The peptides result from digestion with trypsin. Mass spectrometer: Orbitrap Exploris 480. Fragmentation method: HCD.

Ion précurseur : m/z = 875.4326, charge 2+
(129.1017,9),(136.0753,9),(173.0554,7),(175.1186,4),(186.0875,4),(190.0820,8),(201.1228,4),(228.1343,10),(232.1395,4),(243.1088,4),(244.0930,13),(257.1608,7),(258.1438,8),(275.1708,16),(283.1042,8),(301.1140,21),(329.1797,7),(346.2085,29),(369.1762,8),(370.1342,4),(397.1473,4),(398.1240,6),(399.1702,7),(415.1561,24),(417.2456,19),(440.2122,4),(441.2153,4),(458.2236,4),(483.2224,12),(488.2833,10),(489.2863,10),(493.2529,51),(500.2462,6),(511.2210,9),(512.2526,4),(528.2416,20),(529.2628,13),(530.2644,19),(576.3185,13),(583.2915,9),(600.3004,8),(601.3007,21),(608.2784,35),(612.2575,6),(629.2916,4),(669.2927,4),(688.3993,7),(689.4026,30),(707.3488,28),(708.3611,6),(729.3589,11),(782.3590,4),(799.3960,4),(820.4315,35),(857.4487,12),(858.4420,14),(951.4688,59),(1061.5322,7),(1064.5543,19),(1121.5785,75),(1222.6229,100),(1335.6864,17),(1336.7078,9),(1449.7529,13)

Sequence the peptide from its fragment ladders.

From precursor m/z 875.4326 and charge 2+, the neutral mass comes to 1748.851 Da.

Stepping through the y ions from the C-terminus, beginning from water plus a proton (19.018):
y1 175.1186: +156.1008 = R
y2 232.1395: +57.0209 = G
y 493.2529: +261.1134 = a gap (could be F + N, in either order)
y 608.2784: +115.0255 = D
y 707.3488: +99.0704 = V
y 820.4315: +113.0827 = L/I
y 951.4688: +131.0373 = M
y 1064.5543: +113.0855 = L/I
y 1121.5785: +57.0242 = G
y 1222.6229: +101.0444 = T
y 1449.7529: +227.1300 = a gap (could be A + R, or L/I + N, or Q + V, in either order)
Interval from the last y ion to the full peptide (MH+): 300.11 = a gap (could be H + Y, or N + W, in either order)

b-ion ladder, read starting at the N-terminus, from a single proton (1.007):
b2 173.0554: +172.0481 = a gap (could be D + G, in either order)
b3 301.1140: +128.0586 = Q
b4 415.1561: +114.0421 = N
b5 528.2416: +113.0855 = L/I
b6 629.2916: +101.0500 = T
b8 799.3960: +170.1044 = a gap (could be A + V, or G + L/I, in either order)

Reading, N- to C-terminus: [172.0481 Da]QNLTGLMLVD[261.1134 Da]GR (unresolved stretches are given as masses). Leu and Ile weigh the same, so both are written L.

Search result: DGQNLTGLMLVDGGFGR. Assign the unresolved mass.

172.0481 Da is DG, whose residues add up to 172.048.
261.1134 Da is GGF, whose residues add up to 261.111.
Peptide mass: 1748.852 Da (calculated).

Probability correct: 99%
Fragment annotation: 1222.6229 y12, 1121.5785 y11, 951.4688 y9, 493.2529 y5, 608.2784 y6, 820.4315 y8, 707.3488 y7, 415.1561 b4, 301.1140 b3, 528.2416 b5, 1064.5543 y10, 1449.7529 y14, 228.1343 internal-NL, 283.1042 b3-H2O, 173.0554 b2, 329.1797 internal-NLT, 500.2462 a5, 612.2575 b6-NH3, 232.1395 y2, 186.0875 internal-GQ, 629.2916 b6, 782.3590 b8-NH3, 175.1186 y1, 397.1473 b4-H2O, 243.1088 internal-QN, 799.3960 b8